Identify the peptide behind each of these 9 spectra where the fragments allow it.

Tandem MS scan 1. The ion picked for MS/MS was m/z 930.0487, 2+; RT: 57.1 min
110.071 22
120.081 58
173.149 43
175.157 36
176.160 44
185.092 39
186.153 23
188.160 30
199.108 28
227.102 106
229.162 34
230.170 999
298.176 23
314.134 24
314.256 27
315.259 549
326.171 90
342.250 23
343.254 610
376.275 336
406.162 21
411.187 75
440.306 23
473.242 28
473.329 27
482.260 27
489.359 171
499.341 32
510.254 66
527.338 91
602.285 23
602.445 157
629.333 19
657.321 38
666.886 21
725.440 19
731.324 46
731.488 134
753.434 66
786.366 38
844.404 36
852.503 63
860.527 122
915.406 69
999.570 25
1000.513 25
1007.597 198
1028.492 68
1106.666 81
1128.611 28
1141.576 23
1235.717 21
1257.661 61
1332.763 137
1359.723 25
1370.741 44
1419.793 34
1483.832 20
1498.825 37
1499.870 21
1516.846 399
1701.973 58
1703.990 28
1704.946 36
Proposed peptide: [+229.1629]-IPSPEVFEELIK[+229.1629]
Confidence in the match: 99%
Modified residues: a TMT 6/10/11-plex tag on the N-terminus and a TMT 6/10/11-plex tag on K12; Molecular formula: C82[13C]8H145N15[15N]2O24; Theoretical neutral mass: 1858.0857 Da; Cleavage: one end was not made by the enzyme; Stretches of unproven order: none
Interpreted peaks: imm(F) (120.081), PS internal (185.092), PE-CO internal (199.108), PE internal (227.102), tag ion (230.170), SPE internal (314.134), a_1+ (315.259), PEV internal (326.171), b_1+ (343.254), y_1+ (376.275), FEE internal (406.162), PSPE internal (411.187), b_2+ (440.306), PEVF internal (473.242), y_2+ (489.359), a_3+ (499.341), PSPEV internal (510.254), b_3+ (527.338), PEVFE internal (602.285), y_3+ (602.445), PSPEVF internal (657.321), y_9++ (666.886), a_5+ (725.440), PEVFEE internal (731.324), y_4+ (731.488), b_5+ (753.434), b_6+ (852.503), y_5+ (860.527), b_7+ (999.570), y_6+ (1007.597), y_7+ (1106.666), b_8+ (1128.611), y_8+ (1235.717), b_9+ (1257.661), y_9+ (1332.763), b_10+ (1370.741), y_10+ (1419.793), b_11+ (1483.832), y_11-H2O+ (1498.825), y_11+ (1516.846)

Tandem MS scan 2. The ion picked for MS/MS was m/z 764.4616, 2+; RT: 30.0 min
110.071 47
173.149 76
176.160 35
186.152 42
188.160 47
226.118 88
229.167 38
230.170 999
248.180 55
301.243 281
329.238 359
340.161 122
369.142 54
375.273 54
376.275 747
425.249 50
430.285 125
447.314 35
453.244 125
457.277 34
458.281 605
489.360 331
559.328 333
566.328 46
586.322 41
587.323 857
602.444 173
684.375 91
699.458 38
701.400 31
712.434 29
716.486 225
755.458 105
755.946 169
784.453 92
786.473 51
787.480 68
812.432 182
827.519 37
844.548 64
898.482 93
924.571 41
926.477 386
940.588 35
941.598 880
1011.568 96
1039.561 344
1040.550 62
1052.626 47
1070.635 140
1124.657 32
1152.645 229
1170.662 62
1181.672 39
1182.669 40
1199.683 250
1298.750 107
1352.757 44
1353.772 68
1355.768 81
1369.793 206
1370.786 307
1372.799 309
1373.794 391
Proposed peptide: [+229.1629]-VEEPQNLIK[+229.1629]
Confidence in the match: 99%
Modified residues: a TMT 6/10/11-plex tag on the N-terminus and a TMT 6/10/11-plex tag on K9; Molecular formula: C63[13C]8H120N14[15N]2O20; Theoretical neutral mass: 1526.9074 Da; Cleavage: one end was not made by the enzyme; Stretches of unproven order: none
Interpreted peaks: PQ internal (226.118), tag ion (230.170), a_1+ (301.243), b_1+ (329.238), PQN internal (340.161), y_1+ (376.275), a_2+ (430.285), PQNL internal (453.244), b_2+ (458.281), y_2+ (489.360), a_3+ (559.328), PQNLI internal (566.328), b_3+ (587.323), y_3+ (602.444), b_4+ (684.375), y_4-NH3+ (699.458), y_4+ (716.486), parent-H2O++ (755.458), parent-NH3++ (755.946), b_5+ (812.432), y_5-NH3+ (827.519), y_5+ (844.548), a_6+ (898.482), y_6-NH3+ (924.571), b_6+ (926.477), y_6+ (941.598), a_7+ (1011.568), b_7+ (1039.561), y_7-H2O+ (1052.626), y_7+ (1070.635), a_8+ (1124.657), b_8+ (1152.645), y_8-H2O+ (1181.672), y_8-H2O+ iso1 (1182.669), y_8+ (1199.683)

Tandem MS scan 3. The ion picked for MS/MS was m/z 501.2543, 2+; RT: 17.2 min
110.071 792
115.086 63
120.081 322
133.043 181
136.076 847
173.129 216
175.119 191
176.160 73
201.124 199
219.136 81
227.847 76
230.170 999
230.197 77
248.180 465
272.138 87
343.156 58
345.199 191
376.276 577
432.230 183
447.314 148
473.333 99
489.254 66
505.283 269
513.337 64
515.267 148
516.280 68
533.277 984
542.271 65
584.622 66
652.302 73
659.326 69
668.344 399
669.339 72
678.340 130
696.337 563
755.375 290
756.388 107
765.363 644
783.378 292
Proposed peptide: [+229.1629]-DSTYSLS
Confidence in the match: 98%
Modified residues: a TMT 6/10/11-plex tag on the N-terminus; Molecular formula: C40[13C]4H69N8[15N]O17; Theoretical neutral mass: 1000.4916 Da; Cleavage: one end was not made by the enzyme; Stretches of unproven order: L6-S7
Interpreted peaks: imm(Y) (136.076), y_2-H2O+ (201.124), y_2+ (219.136), tag ion (230.170), b_1+ (345.199), b_2+ (432.230), a_3+ (505.283), b_3-H2O+ (515.267), b_3+ (533.277), a_4+ (668.344), b_4-H2O+ (678.340), b_4+ (696.337), b_5-H2O+ (765.363), b_5+ (783.378)

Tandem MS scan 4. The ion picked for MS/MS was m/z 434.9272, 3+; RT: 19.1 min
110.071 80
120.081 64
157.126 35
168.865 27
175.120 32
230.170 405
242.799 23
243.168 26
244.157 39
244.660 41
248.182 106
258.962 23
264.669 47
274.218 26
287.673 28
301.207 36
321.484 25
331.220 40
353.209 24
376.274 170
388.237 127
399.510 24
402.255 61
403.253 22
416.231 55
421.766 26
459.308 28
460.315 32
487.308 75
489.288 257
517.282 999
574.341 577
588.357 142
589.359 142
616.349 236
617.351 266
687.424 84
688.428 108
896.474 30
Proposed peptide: [+229.1629]-TGEVLDT[-18.0106]K[+229.1629]
Confidence in the match: 55%
Other candidates: [+229.1629]-TGEVLD[-18.0106]TK[+229.1629] [35%]
Interpreted peaks (first sequence): tag ion (230.170), y_3++ (287.673), b_1+ (331.220), y_1+ (376.274), b_2+ (388.237), y_2+ (459.308), a_3+ (489.288), b_3+ (517.282), y_3+ (574.341), a_4+ (588.357), b_4+ (616.349), y_4+ (687.424)

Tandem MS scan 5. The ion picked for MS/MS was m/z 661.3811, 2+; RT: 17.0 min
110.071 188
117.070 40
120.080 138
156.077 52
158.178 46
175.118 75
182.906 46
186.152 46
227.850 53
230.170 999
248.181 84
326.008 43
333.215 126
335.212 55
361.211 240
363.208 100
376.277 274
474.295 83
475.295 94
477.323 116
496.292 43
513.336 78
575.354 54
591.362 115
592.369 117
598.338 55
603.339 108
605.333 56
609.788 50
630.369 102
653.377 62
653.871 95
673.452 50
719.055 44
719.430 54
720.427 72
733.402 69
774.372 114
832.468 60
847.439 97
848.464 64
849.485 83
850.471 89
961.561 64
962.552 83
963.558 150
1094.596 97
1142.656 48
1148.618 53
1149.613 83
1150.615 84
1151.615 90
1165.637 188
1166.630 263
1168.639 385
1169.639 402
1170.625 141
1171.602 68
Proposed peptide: [+229.1629]-MIEQNTK[+229.1629]
Confidence in the match: 99%
Modified residues: a TMT 6/10/11-plex tag on the N-terminus and a TMT 6/10/11-plex tag on K7; Molecular formula: C51[13C]8H102N12[15N]2O17S; Theoretical neutral mass: 1320.7477 Da; Cleavage: one end was not made by the enzyme; Stretches of unproven order: none
Interpreted peaks: tag ion (230.170), a_1+ (333.215), b_1+ (361.211), y_1+ (376.277), b_2+ (474.295), y_2+ (477.323), a_3+ (575.354), y_3+ (591.362), b_3+ (603.339), y_4+ (719.430), y_5+ (848.464), y_6+ (961.561)

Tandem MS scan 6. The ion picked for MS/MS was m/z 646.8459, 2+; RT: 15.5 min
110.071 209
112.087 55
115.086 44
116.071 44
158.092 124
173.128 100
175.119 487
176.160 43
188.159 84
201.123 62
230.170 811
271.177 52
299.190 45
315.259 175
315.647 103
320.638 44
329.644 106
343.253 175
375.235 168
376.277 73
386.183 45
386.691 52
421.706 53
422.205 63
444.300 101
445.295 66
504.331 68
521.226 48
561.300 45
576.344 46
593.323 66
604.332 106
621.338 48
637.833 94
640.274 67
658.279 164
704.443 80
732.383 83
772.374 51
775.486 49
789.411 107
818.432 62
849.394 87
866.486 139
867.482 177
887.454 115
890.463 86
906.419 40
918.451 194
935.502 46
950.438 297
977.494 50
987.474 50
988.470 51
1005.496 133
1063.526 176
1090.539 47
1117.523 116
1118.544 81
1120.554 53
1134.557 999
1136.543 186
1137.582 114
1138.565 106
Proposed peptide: no peptide assigned

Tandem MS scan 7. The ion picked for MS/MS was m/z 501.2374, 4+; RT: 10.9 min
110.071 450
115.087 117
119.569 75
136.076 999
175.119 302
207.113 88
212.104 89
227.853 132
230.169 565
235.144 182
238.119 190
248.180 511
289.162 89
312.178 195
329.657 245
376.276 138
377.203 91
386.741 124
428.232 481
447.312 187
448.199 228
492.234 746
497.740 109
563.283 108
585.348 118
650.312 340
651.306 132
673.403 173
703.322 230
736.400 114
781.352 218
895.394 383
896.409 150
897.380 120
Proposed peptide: [+229.1629]-M[+15.9949]DPNAAYVNMSNHHR
Confidence in the match: 99%
Modified residues: a TMT 6/10/11-plex tag on the N-terminus and oxidation on M1; Molecular formula: C80[13C]4H129N26[15N]O26S2; Theoretical neutral mass: 2000.9148 Da; Cleavage: one end was not made by the enzyme; Stretches of unproven order: P3-N4, A5-Y7, N12-H13
Interpreted peaks: imm(H) (110.071), imm(Y) (136.076), y_1+ (175.119), PN internal (212.104), tag ion (230.169), y_2+ (312.178), b_1+ (377.203), b_2-CH4SO+ (428.232), y_7++ (448.199), b_2+ (492.234), y_8++ (497.740), y_4+ (563.283), y_5+ (650.312), b_4+ (703.322), y_6+ (781.352), y_7+ (895.394)

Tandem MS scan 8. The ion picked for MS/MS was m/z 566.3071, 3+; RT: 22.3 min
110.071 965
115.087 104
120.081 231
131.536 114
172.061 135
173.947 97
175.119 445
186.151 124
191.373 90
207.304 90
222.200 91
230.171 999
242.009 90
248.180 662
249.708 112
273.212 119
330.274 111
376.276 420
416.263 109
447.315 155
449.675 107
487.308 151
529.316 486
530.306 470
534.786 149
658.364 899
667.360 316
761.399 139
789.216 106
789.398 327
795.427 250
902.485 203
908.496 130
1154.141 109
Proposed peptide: [+229.1629]-AK[+100.0160]EMLQHNQLR
Confidence in the match: 90%
Modified residues: a TMT 6/10/11-plex tag on the N-terminus and succinylation on K2; Molecular formula: C69[13C]4H122N21[15N]O22S; Theoretical neutral mass: 1695.8929 Da; Stretches of unproven order: A1-K2, Q9-L10
Interpreted peaks: imm(H) (110.071), y_1+ (175.119), tag ion (230.171), a_1+ (273.212), y_3+ (416.263), b_2+ (529.316), y_4+ (530.306), b_3+ (658.364), y_5+ (667.360), b_4+ (789.398), y_6+ (795.427), b_5+ (902.485), y_7+ (908.496)

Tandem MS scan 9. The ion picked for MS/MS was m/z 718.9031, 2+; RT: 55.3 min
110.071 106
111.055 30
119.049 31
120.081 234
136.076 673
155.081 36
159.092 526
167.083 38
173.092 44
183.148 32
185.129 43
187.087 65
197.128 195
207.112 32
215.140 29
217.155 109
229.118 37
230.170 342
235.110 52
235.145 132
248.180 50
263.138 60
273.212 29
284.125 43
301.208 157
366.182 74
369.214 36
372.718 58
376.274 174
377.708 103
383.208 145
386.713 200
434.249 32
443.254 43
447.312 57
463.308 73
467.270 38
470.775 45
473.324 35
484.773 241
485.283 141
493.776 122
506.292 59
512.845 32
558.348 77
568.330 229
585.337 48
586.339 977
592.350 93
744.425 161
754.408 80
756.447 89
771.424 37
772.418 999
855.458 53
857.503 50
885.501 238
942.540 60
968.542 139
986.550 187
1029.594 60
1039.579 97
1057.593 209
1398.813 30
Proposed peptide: [+229.1629]-APSTWLTAYVV
Confidence in the match: 99%
Modified residues: a TMT 6/10/11-plex tag on the N-terminus; Molecular formula: C66[13C]4H106N13[15N]O18; Theoretical neutral mass: 1435.7914 Da; Cleavage: one end was not made by the enzyme; Stretches of unproven order: P2-T4
Interpreted peaks: imm(Y) (136.076), TA-H2O internal (155.081), imm(W) (159.092), TA internal (173.092), LT-H2O internal (197.128), AY-CO internal (207.112), LT internal (215.140), y_2+ (217.155), tag ion (230.170), AY internal (235.110), YV-CO internal (235.145), YV internal (263.138), a_1+ (273.212), b_1+ (301.208), a_4+ (558.348), b_4-H2O+ (568.330), b_4+ (586.339), a_5+ (744.425), b_5-H2O+ (754.408), b_5+ (772.418), a_6+ (857.503), b_6+ (885.501), b_7-H2O+ (968.542), b_7+ (986.550), a_8+ (1029.594), b_8-H2O+ (1039.579), b_8+ (1057.593)

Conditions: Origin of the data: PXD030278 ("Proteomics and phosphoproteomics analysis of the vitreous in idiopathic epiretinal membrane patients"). Sample source (organism): Homo sapiens. Conditions of this sample: material: vitreous humor. The protease used was trypsin. Spectra were acquired by HCD fragmentation; the instrument was Orbitrap Exploris 480.